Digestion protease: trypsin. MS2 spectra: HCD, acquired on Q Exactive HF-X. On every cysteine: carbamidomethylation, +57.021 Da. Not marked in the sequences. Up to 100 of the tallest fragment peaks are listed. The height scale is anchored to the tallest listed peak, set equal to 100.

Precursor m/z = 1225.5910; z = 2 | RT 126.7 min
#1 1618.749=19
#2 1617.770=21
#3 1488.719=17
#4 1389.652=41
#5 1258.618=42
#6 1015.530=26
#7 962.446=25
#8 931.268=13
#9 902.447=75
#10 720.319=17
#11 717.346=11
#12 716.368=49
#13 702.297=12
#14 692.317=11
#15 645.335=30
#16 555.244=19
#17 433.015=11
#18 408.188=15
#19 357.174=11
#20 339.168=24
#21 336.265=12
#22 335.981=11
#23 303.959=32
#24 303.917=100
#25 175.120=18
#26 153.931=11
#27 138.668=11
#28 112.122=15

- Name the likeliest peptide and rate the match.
  EVQSEFIEVMNEIWANDQIR
Est. probability: 0.99

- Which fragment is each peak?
  902.447 [y7], 716.368 [y6], 1258.618 [y10], 1389.652 [y11], 645.335 [y5], 1015.530 [y8], 962.446 [b8], 339.168 [b3-18], 1617.770 [y13], 555.244 [b5-18], 175.120 [y1], 720.319 [b6], 1488.719 [y12], 357.174 [b3]

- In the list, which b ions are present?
  b3, b6 and b8.

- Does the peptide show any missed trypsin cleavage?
  Missed sites: 0.